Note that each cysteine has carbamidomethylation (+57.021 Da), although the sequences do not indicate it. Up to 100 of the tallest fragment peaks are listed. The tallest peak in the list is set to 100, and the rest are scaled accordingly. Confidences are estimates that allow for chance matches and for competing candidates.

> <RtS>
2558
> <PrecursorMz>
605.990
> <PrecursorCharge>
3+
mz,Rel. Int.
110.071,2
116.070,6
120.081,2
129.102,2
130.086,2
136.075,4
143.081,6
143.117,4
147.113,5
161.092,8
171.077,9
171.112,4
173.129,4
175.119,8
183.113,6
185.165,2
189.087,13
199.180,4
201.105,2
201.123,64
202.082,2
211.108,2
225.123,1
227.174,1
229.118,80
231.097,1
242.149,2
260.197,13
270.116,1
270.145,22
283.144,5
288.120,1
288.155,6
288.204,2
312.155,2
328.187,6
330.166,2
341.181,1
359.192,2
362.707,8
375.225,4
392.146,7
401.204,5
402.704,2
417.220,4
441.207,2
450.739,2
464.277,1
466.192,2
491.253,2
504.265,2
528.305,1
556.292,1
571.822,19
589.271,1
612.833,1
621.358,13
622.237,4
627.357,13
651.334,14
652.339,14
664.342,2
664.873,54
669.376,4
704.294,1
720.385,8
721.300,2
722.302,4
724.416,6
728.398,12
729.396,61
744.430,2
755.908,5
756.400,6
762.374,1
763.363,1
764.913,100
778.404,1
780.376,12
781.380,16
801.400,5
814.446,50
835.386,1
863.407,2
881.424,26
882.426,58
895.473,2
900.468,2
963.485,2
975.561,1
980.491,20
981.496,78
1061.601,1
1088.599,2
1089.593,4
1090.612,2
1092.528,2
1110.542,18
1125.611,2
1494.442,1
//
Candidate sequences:
- STVAESVSQQILRQNR, probability 90%
Molecular formula: C74H130N26O27
Calculated monoisotopic mass: 1814.9599 Da
Backbone bonds with an ion: 10 of 15
Taxon: Homo sapiens
Measured neutral mass: 1814.948 Da
Peaks accounted for:
764.913 → y13++
729.396 → y12++
664.873 → y11++
814.446 → y14++
270.145 → b3-H2O
571.822 → y9++
189.087 → b2
621.358 → y10++
171.077 → b2-H2O
720.385 → y12-H2O++
161.092 → a2
175.119 → y1
288.155 → b3
756.400 → y13-NH3++
401.204 → int TVAE
417.220 → y3
669.376 → y5-NH3
359.192 → b4
1125.611 → y9-NH3
288.120 → int AES
341.181 → b4-H2O
556.292 → y4-NH3
464.277 → y7++
528.305 → y8++

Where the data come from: Organism of origin: Homo sapiens. Proteins were cut into peptides with trypsin. Note that fragmentation was by HCD.